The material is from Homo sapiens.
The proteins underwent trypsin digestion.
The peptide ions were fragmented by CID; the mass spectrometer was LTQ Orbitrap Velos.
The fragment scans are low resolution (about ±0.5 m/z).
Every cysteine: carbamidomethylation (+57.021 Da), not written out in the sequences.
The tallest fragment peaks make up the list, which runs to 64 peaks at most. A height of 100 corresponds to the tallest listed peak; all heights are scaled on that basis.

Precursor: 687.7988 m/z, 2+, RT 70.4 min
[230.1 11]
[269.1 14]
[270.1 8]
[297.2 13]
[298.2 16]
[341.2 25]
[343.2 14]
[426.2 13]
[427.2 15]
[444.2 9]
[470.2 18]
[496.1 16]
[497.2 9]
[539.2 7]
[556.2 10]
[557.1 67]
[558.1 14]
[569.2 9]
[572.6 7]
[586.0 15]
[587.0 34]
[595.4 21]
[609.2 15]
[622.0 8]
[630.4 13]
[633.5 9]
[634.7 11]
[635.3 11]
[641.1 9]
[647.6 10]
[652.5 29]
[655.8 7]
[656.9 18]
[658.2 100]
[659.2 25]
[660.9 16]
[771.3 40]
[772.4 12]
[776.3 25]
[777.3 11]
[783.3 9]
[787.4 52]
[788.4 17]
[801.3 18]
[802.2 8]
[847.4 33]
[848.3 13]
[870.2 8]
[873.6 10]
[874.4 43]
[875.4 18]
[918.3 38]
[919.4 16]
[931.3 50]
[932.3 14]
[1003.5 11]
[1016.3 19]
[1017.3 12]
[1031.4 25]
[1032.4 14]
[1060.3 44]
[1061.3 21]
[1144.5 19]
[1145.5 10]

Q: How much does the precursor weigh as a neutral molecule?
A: 1373.583 Da. Working: subtract the proton mass 1.00728 from the m/z, then multiply by 2.

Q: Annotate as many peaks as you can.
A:
* 341.2 = y2
* 470.2 = y3
* 557.1 = y4
* 658.2 = y5
* 771.3 = y6
* 931.3 = y7
* 1060.3 = y8
* 444.2 = b3
* 539.2 = y4-H2O
* 587.0 = b4-NH3
* 801.3 = b6-NH3
* 1016.3 = b8-H2O
* 558.1 = y4 M+1
* 659.2 = y5 M+1
* 772.4 = y6 M+1
* 802.2 = b6-NH3 M+1
* 932.3 = y7 M+1
* 1061.3 = y8 M+1

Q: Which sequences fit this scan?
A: QWECLTSECR[Label:13C(6)]
ID confidence: very strong